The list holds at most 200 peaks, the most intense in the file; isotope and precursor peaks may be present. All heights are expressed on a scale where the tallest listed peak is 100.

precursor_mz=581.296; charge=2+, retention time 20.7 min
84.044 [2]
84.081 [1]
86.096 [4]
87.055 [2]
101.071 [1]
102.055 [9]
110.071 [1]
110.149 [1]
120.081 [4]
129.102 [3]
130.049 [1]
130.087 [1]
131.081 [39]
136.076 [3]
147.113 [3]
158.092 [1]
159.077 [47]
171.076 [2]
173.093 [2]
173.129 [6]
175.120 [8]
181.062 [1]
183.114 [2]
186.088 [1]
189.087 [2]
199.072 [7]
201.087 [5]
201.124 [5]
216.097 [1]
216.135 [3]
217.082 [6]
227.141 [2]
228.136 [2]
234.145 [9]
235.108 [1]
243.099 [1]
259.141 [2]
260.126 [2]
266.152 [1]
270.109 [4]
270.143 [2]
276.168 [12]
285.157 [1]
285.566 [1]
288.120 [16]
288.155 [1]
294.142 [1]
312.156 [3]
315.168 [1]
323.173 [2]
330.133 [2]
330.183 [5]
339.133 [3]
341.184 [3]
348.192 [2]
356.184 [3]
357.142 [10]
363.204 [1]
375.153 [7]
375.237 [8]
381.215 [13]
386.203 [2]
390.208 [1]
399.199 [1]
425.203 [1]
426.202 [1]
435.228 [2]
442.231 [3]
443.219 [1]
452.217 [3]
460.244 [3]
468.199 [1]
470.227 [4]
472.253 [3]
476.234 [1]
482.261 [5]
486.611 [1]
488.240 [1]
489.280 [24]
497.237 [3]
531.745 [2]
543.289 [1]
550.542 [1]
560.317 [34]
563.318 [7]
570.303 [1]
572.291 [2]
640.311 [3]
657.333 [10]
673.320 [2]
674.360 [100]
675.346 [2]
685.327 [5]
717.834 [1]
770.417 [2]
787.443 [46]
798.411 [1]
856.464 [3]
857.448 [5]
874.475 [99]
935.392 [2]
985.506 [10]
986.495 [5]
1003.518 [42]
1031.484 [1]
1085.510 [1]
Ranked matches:
#1 SAESLNANVTR (99%)
Modified residues: none; Chemical formula: C46H80N16O19; Cleavages seen: 9 of 10; Organism: Toxoplasma gondii
Assignments: 175.120 y1 | 276.168 y2 | 375.237 y3 | 489.280 y4 | 560.317 y5 | 674.360 y6 | 787.443 y7 | 874.475 y8 | 1003.518 y9 | 159.077 b2 | 288.120 b3 | 375.153 b4 | 488.240 b5 | 673.320 b7 | 158.092 y1-NH3 | 259.141 y2-NH3 | 472.253 y4-NH3 | 543.289 y5-NH3 | 657.333 y6-NH3 | 770.417 y7-NH3 | 856.464 y8-H2O | 857.448 y8-NH3 | 985.506 y9-H2O | 986.495 y9-NH3 | 270.109 b3-H2O | 357.142 b4-H2O | 470.227 b5-H2O | 131.081 a2 | 260.126 a3 | 460.244 a5 | 572.291 precursor-H2O^2 | 173.093 int. AE-CO | 173.129 int. SL-CO | 183.114 int. SL-H2O | 186.088 int. NA | 189.087 int. ES-CO | 199.072 int. ES-H2O | 201.087 int. AE | 201.124 int. SL | 217.082 int. ES | 228.136 int. LN | 285.157 int. ANV | 315.168 int. SLN | 386.203 int. SLNA | 399.199 int. NANV | 84.044 immonium E-H2O | 86.096 immonium L/I | 87.055 immonium N | 102.055 immonium E

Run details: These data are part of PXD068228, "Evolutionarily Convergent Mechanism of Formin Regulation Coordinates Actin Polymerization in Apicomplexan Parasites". Taxonomy: Toxoplasma gondii ME49. The sample: strain: ME49; extract: in-gel tryptic digest. The proteins had been digested by trypsin. The instrument in this experiment was Orbitrap Eclipse.